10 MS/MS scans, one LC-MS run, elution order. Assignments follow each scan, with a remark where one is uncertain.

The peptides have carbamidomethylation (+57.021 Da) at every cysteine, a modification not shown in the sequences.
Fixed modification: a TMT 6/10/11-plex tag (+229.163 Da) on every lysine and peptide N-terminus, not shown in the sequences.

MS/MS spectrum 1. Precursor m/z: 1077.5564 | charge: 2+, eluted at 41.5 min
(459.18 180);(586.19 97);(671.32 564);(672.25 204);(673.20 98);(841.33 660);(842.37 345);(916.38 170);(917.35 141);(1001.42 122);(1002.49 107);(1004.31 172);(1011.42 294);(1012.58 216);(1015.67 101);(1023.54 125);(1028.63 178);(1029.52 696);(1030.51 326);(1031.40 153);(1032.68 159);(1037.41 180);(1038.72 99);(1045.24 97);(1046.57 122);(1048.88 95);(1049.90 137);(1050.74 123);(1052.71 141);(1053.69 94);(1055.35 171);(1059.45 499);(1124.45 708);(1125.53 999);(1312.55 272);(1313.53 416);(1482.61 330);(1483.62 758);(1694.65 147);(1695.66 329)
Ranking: {"TQPDGTSIPGEPASPVSQR isolated at M+1": "fairly confident, 90%"}
Theoretical neutral mass: 2152.0963 Da
Share of listed intensity explained: 49%
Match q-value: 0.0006
Stretches of unproven order: T1-Q2, P3-D4, G5-S7, P9-E11, P12-S14, P15-R19
Interpreted peaks: 459.18 b2+, 586.19 y5+, 671.32 b4+, 672.25 b4+ iso1, 841.33 y8+, 842.37 y8+ iso1, 916.38 b7+, 1001.42 a8+, 1011.42 b8-H2O+, 1012.58 b8-H2O+ iso1, 1029.52 b8+, 1030.51 b8+ iso1, 1124.45 y11+, 1312.55 b11+, 1482.61 y15+, 1694.65 y17+

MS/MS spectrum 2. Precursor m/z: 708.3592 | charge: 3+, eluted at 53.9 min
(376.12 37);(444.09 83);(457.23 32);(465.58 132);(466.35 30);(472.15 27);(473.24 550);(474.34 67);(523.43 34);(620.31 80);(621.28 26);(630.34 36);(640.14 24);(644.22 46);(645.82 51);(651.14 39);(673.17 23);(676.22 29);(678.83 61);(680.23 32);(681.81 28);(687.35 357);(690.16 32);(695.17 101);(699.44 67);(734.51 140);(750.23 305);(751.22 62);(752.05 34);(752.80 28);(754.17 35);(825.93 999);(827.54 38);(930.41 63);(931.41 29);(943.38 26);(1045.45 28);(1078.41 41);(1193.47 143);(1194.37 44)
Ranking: {"SSSCVPCADPVNFPK": "confident, 99%"}
Theoretical neutral mass: 2122.0593 Da
Share of listed intensity explained: 81%
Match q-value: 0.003
Termini: one end was not made by the enzyme
Stretches of unproven order: S1-C4, P6-A8, P14-K15
Interpreted peaks: 465.58 y6++, 473.24 y2+, 474.34 y2+ iso1, 523.43 y7++, 620.31 y3+, 621.28 y3+ iso1, 645.82 b10++, 651.14 b4+, 687.35 y10++, 695.17 b11++, 734.51 y4+, 750.23 b5+, 751.22 b5+ iso1, 825.93 b13++, 930.41 y6+, 931.41 y6+ iso1, 1045.45 y7+, 1078.41 b8+, 1193.47 b9+, 1194.37 b9+ iso1

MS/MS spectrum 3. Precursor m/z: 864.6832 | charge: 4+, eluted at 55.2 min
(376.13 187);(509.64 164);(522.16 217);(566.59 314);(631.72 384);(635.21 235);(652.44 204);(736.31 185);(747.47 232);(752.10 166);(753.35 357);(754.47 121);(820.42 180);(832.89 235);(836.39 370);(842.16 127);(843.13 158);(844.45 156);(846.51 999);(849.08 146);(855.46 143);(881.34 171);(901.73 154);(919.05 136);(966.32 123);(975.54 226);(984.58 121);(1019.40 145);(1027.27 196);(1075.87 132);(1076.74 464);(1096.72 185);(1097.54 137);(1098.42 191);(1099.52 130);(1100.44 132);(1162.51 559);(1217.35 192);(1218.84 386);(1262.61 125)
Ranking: {"EKFPSLTPECTSLSN[Deamidated]GDIHECTDK isolated at M+2": "tentative, 55%"}
Interpreted peaks: 376.13 y1+, 509.64 y6++, 566.59 y7++, 631.72 b7++, 652.44 y9++, 752.10 y4+, 753.35 y11++, 844.45 y13-H2O++, 881.34 y5+, 901.73 b20+++, 1075.87 b15++, 1096.72 y17++, 1162.51 b17++, 1218.84 b18++

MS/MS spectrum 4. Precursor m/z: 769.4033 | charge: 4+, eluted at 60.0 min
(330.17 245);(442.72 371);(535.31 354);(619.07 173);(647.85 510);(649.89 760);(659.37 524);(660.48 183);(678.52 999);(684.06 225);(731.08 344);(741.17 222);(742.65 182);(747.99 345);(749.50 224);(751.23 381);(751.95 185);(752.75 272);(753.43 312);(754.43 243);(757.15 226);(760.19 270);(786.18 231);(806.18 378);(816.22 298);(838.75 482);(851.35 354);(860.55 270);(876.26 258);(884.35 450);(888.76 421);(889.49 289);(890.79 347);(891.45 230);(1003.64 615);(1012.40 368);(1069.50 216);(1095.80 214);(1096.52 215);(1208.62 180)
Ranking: {"GNDGSVGPVGPAGPIGSAGPP[Oxidation]GFPGAP[Oxidation]GP[Oxidation]K": "doubtful, 20%", "GNDGSVGPVGPAGPIGSAGPP[Oxidation]GFP[Oxidation]GAP[Oxidation]GPK": "doubtful, 15%"}
The fragments leave the site open.
Interpreted peaks for the first candidate: 330.17 y4++, 442.72 y7++, 649.89 y11++, 659.37 y4+, 660.48 y4+ iso1, 678.52 y12++, 741.17 b6-H2O+, 752.75 b15++, 786.18 y15++, 816.22 b7+, 851.35 b18-H2O++, 860.55 b18++, 884.35 y7+, 888.76 b19++, 890.79 y17++, 1003.64 y20++, 1012.40 b9+, 1069.50 b10+, 1096.52 b23++, 1208.62 b26++ or y25++

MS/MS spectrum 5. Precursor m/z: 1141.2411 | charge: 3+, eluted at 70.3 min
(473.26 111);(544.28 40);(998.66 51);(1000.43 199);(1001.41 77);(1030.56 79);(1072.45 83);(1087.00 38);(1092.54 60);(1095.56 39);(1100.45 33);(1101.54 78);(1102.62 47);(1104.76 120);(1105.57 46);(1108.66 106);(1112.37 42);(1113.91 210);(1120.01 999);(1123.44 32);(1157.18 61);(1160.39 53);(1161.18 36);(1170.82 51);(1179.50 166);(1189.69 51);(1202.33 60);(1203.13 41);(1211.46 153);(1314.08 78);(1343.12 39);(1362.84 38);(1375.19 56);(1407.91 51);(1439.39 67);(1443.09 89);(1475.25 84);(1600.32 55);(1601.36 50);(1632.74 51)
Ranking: {"ATFM[Oxidation]VGSYGPRPEEYEFLTPTEEAPK isolated at M+1": "fairly confident, 85%"}
Theoretical neutral mass: 3419.7001 Da
Share of listed intensity explained: 21%
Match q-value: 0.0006
Stretches of unproven order: A1-E16, F17-L18, P20-E23, P25-K26
Interpreted peaks: 473.26 y2+, 544.28 y3+, 1000.43 y7+, 1001.41 y7+ iso1, 1030.56 b16++, 1101.54 y8+, 1211.46 b19++, 1439.39 b23++

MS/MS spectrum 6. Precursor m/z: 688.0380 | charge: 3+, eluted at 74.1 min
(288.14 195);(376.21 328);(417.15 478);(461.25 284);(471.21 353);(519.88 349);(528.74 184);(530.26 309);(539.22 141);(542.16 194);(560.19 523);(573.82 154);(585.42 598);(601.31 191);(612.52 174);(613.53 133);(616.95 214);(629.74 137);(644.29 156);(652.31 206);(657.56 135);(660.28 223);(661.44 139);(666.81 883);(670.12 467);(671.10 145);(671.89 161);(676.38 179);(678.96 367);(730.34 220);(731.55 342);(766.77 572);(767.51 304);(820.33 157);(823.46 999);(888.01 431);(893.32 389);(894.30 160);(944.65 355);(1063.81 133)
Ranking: {"DGSPVASFANGIQVLSGGR isolated at M+1": "tentative, 60%"}
Interpreted peaks: 376.21 y4+, 461.25 a3+, 471.21 b3-H2O+ or y5-H2O+, 616.95 b11++

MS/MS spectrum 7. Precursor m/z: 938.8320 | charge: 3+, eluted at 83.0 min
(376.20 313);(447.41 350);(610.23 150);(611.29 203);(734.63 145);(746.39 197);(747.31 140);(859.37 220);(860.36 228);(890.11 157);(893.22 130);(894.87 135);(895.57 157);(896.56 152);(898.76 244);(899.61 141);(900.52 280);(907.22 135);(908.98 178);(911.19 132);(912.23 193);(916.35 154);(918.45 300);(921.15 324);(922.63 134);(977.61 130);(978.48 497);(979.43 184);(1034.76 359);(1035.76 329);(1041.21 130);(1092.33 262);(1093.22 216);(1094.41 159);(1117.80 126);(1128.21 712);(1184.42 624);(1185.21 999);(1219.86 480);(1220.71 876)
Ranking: {"HEAEEGAALSQLSMDGVLDAIAK isolated at M+1": "tentative, 55%"}
Interpreted peaks: 376.20 y1+, 447.41 y2+, 746.39 y5+, 859.37 y6+, 895.57 y15++, 1034.76 b18++, 1092.33 b19++, 1184.42 b21++, 1219.86 b22++

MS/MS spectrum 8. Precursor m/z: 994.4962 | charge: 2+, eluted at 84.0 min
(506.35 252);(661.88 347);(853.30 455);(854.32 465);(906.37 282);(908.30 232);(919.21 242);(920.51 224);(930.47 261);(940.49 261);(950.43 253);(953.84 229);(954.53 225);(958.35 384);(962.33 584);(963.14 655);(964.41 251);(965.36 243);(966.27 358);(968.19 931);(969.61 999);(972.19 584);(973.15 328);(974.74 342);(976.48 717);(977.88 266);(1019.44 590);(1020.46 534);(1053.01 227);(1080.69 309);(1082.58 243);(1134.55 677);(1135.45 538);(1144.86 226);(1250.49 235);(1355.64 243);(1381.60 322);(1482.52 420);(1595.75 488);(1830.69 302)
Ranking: {"YLTMDDLTTALEESR isolated at M+1": "tentative, 50%"}
Interpreted peaks: 506.35 b2+, 853.30 b5+, 906.37 y8+, 940.49 a6+, 950.43 b6-H2O+, 968.19 b6+, 1019.44 y9+, 1134.55 y10+, 1135.45 y10+ iso1

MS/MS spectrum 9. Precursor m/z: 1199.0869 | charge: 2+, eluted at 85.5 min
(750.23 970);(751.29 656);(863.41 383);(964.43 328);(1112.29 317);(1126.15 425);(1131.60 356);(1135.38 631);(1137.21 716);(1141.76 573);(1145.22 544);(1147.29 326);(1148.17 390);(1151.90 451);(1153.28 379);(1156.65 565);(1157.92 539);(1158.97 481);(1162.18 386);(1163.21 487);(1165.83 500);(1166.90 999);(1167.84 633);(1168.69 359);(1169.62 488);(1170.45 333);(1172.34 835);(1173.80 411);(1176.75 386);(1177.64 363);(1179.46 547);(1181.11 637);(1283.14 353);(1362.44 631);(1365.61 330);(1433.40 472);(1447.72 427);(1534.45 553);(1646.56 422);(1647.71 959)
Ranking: {"EYLDLTATNN[Deamidated]FFVDDYAR": "tentative, 45%"}
Interpreted peaks: 750.23 b4+, 863.41 b5+, 964.43 b6+, 1147.29 y9+, 1362.44 y11+, 1365.61 b10+, 1433.40 y12+, 1534.45 y13+, 1647.71 y14+

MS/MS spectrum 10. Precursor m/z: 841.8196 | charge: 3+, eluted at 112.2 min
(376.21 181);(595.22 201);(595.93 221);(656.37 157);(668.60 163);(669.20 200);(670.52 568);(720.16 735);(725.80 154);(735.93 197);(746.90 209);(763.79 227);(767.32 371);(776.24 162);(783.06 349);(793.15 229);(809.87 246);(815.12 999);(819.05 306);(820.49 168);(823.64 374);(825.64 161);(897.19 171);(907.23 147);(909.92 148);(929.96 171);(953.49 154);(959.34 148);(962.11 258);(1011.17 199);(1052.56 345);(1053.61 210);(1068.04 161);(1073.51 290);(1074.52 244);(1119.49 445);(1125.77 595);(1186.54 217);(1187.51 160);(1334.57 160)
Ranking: {"LVTLPEAVHFLTEIEVLDVR isolated at M+1": "confident, 99%"}
Theoretical neutral mass: 2521.4359 Da
Share of listed intensity explained: 28%
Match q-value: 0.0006
Stretches of unproven order: L1-L4, P5-A7, T12-I14, E15-V16, D18-R20
Interpreted peaks: 595.22 b9++, 656.37 b4+, 669.20 b10++, 725.80 b11++, 735.93 y12++, 897.19 b14++, 953.49 b7+, 1011.17 b16++, 1052.56 b8+, 1053.61 b8+ iso1, 1068.04 b17++, 1073.51 y9+, 1074.52 y9+ iso1, 1186.54 y10+, 1187.51 y10+ iso1

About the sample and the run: Organism(s): Sus scrofa domesticus. Sample conditions: material: lung tissue; tmt mix: control and hydrogen sulfide inhalation lung samples; fraction: fraction 4. The digestion used trypsin. Peptides were fragmented with CID and the spectra were recorded on Orbitrap Fusion Lumos. Fragment m/z values are accurate only to about 0.5.